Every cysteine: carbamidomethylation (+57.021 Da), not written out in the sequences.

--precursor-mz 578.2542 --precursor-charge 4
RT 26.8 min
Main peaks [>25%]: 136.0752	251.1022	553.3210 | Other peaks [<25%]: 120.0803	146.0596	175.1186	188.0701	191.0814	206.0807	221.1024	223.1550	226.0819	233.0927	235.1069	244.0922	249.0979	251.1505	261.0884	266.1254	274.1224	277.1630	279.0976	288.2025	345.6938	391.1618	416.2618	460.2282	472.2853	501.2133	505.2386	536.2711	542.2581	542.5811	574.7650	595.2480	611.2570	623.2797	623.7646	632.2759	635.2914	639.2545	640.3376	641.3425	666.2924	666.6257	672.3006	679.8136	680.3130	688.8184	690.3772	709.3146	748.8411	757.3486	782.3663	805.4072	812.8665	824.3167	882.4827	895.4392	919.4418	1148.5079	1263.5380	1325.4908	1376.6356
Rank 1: DYQDFQHLDNDNDHHQLR
Probability: 99%
Elemental formula: C97H136N32O35 | Precursor mass error: +1.3 ppm | Neutral mass: 2308.988 Da
Peak assignments: a2 (251.1022); y4 (553.3210); immonium Y (136.0752); y3 (416.2618); y5 (690.3772); y5(2+) (345.6938); y12(2+) (757.3486); y11(2+) (688.8184); y10(2+) (632.2759); immonium F (120.0803); y1 (175.1186); y12(3+) (505.2386); y4(2+) (277.1630); y10 (1263.5380); y2 (288.2025); y9(2+) (574.7650); y12-17(2+) (748.8411); y7(2+) (460.2282); internal HL-28 (223.1550); internal HL (251.1505); internal QDF (391.1618); y10-18(2+) (623.2797); y11-17(2+) (680.3130); y15(3+) (635.2914); b2-18 (261.0884); b2 (279.0976); y7 (919.4418); y9 (1148.5079); internal QD (244.0922); y11-18(2+) (679.8136); y10-17(2+) (623.7646); y6 (805.4072); y11 (1376.6356); internal QH (266.1254); y13-17(2+) (812.8665)

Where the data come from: The specimen is from Mus musculus. Conditions of this sample: material: liver; extract: carbamyl-lysine peptide immunoenrichment. Enzyme used for proteolysis: trypsin. Which instrument and fragmentation? Orbitrap Fusion Lumos and HCD.